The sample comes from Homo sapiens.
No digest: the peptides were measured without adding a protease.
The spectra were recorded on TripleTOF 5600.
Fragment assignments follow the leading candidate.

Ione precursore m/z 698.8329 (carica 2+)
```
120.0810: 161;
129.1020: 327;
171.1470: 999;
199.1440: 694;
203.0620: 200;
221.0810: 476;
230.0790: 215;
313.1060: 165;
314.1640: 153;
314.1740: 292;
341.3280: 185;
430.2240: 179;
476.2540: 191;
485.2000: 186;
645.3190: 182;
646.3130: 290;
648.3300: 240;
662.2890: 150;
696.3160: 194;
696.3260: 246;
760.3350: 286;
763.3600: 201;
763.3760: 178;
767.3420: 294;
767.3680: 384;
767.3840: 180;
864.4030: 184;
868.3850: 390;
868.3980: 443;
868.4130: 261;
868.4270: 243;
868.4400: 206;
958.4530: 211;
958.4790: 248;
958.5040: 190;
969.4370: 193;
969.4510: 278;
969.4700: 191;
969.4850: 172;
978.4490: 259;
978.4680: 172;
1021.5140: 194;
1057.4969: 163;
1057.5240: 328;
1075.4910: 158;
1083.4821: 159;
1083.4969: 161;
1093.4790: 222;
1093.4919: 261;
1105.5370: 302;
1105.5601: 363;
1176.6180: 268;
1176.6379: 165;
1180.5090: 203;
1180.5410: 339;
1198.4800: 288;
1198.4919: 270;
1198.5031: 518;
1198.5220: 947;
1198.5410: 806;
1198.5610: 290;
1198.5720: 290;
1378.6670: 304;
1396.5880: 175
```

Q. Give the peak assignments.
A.
- y2 +DS, 221.0810
- y6, 696.3160
- y7 +A, 767.3680
- y8 +T, 868.3980
- y9 +T, 969.4510
- y10 +N, 1083.4969
- y11 +D, 1198.5220
- b2 +VV, 199.1440
- b3 +D, 314.1740
- b9, 958.4790
- b10 +F, 1105.5601
- b11 +A, 1176.6180
- b12 2+ +D, 646.3130
- y2-H2O, 203.0620
- y11-H2O, 1180.5090
- a2, 171.1470
- internal TAKE, 430.2240
- internal AKEF, 476.2540
- F immonium, 120.0810

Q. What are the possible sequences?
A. VVDNTTAKEFADS (99%)